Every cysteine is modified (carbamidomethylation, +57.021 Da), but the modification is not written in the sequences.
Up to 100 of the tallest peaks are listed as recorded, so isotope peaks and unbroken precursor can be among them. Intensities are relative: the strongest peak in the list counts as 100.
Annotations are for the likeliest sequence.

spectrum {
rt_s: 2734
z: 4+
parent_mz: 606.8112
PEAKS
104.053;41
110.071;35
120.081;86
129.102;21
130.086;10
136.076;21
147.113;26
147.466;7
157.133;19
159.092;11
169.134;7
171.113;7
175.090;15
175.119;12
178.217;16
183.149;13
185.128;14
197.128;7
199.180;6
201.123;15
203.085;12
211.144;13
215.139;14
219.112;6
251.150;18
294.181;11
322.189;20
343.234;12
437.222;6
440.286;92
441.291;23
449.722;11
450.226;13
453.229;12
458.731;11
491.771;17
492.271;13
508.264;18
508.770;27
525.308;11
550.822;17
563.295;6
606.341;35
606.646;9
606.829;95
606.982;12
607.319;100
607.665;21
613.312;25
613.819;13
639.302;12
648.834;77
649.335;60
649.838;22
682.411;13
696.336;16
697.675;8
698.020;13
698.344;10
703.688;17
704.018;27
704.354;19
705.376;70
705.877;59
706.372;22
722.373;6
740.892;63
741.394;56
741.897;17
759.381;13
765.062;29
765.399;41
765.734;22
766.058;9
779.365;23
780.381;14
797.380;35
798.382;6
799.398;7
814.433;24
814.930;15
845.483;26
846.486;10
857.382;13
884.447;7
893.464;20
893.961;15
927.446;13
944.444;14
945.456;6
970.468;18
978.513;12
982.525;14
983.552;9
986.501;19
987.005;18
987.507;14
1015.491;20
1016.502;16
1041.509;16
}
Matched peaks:
147.113 y1
343.234 y3
440.286 y4
682.411 y6
845.483 y7
982.525 y8
491.771 y8++
613.312 y10++
648.834 y11++
705.376 y12++
740.892 y13++
814.433 y14++
893.464 y16++
986.501 y17++
703.688 y18+++
765.062 y20+++
203.085 b2
453.229 b4
639.302 b5
696.336 b6
797.380 b7
944.444 b8
1015.491 b9
1041.509 b18++
129.102 y1-H2O
130.086 y1-NH3
884.447 y16-H2O++
779.365 b7-H2O
175.090 a2
157.133 internal-AI-CO
169.134 internal-PV-CO
185.128 internal-AI
197.128 internal-PV
219.112 internal-FA
251.150 internal-IH
294.181 internal-PPV
322.189 internal-AIH
437.222 internal-IHW
508.264 internal-AIHW
104.053 immonium M
110.071 immonium H
120.081 immonium F
136.076 immonium Y
159.092 immonium W
441.291 y4 isotope
492.271 y8++ isotope
613.819 y10++ isotope
649.335 y11++ isotope
649.838 y11++ 2nd isotope
704.018 y18+++ isotope
704.354 y18+++ 2nd isotope
705.877 y12++ isotope
706.372 y12++ 2nd isotope
741.394 y13++ isotope
741.897 y13++ 2nd isotope
765.399 y20+++ isotope
765.734 y20+++ 2nd isotope
766.058 y20+++ 3rd isotope
780.381 b7-H2O isotope
798.382 b7 isotope
799.398 b7 2nd isotope
814.930 y14++ isotope
846.486 y7 isotope
893.961 y16++ isotope
945.456 b8 isotope
987.005 y17++ isotope
987.507 y17++ 2nd isotope
1016.502 b9 isotope
Top hit: MAIHWGTFALANEHYLEPPVK, 0.99
Molecular formula: C114H166N28O29S | Theoretical neutral mass: 2423.2096 Da | Cleavages seen: 17 of 20 | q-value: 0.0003 | Order not fixed by the main ion series: N12-E13, L16-E17, P19-V20

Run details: The sample: run type: standard; material: synthetic tryptic peptide pool. MS/MS on Orbitrap Fusion ETD, fragmentation by HCD. Sample: chemically synthesised peptides.